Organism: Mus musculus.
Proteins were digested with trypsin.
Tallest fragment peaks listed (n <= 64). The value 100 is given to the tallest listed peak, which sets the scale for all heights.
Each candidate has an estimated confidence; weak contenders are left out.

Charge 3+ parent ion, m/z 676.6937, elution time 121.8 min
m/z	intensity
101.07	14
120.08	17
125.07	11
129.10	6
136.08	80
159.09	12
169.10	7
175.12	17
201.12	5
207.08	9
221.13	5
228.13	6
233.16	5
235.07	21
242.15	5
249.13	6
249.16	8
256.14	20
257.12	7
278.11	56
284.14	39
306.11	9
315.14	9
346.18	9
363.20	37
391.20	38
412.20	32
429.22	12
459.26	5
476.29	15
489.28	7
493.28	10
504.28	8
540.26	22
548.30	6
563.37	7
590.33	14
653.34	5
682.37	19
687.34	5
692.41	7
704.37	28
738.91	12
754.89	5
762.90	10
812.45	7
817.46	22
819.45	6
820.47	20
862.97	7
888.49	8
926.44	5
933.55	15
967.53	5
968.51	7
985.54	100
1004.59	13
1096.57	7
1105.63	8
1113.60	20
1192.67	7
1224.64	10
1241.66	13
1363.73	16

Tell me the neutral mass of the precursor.
It is 2027.059 Da, since (m/z − 1.00728) × 3 gives that value.

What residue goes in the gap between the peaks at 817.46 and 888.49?
Delta = 71.03; match: alanine (A) (residue mass 71.04).

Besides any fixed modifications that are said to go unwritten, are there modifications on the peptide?
No, there is none to report.

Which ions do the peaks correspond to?
- y_9, 985.54
- immonium Y, 136.08
- b_3, 278.11
- internal PW, 284.14
- b_4, 391.20
- a_4, 363.20
- internal PWQ, 412.20
- y_6, 704.37
- internal PWQQ, 540.26
- y_7, 817.46
- y_10, 1113.60
- internal PW-CO, 256.14
- y_1, 175.12
- a_5, 476.29
- immonium Q, 101.07
- y_5, 590.33
- y_11, 1241.66
- immonium W, 159.09
- y_9(2+), 493.28
- y_13(2+), 762.90
- y_11-NH3, 1224.64
- internal WQ, 315.14
- y_8, 888.49
- b_5, 504.28
- y_9-NH3, 968.51
- internal QQ, 257.12
- internal PA, 169.10
- y_4, 489.28
- y_10-NH3, 1096.57
- internal LN, 228.13
- y_14(2+), 819.45
- y_10-H2O(2+), 548.30
- internal LS, 201.12
- y_9-H2O, 967.53
- y_6-NH3, 687.34

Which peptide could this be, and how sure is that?
GGYILPWQQPALNTNLSR (confidence 99%)